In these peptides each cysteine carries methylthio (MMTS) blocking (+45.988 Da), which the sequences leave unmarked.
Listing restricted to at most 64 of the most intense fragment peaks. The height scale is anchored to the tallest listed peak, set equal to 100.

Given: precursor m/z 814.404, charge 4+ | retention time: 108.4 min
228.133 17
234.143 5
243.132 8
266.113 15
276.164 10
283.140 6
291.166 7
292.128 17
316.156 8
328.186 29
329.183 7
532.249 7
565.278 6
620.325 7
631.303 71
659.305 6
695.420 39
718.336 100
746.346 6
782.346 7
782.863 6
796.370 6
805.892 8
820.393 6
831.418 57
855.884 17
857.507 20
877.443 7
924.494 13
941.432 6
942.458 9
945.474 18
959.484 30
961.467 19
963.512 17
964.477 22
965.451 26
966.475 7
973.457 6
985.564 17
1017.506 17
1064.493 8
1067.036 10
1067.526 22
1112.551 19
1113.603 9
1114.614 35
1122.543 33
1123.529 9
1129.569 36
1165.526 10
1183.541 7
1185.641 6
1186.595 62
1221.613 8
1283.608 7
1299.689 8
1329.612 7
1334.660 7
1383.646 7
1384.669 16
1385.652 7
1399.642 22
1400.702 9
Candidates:
#1 NPAPMHGHVILGSDHM(+15.99)PILVYQISPEETR - tentative
#2 NPAPM(+15.99)HGHVILGSDHMPILVYQISPEETR - tentative
From protein: Squalene epoxidase ERG1 (ERG1, P32476)
Organism: Saccharomyces cerevisiae
Explained peaks (top candidate):
718.336 y6
631.303 y5
831.418 y7
1122.543 y9
959.484 y8
855.884 b16²⁺
1017.506 b19²⁺
266.113 b3-NH3
276.164 y2
1067.036 b20²⁺
942.458 y8-NH3
1221.613 y10
316.156 y5²⁺
329.183 internal-QIS
659.305 internal-PMHGHV
283.140 b3
941.432 b9

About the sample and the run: Sampled organism(s): Saccharomyces cerevisiae. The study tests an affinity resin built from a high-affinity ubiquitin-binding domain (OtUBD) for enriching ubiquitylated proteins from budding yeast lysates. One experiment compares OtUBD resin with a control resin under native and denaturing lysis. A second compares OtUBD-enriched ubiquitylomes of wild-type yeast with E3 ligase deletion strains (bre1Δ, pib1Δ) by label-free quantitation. Sample details: material: whole cell lysate, affinity pulldown eluate; medium: YPD; time: mid-exponential phase. Digestion of the proteins employed trypsin. For these measurements the instrument was Q Exactive.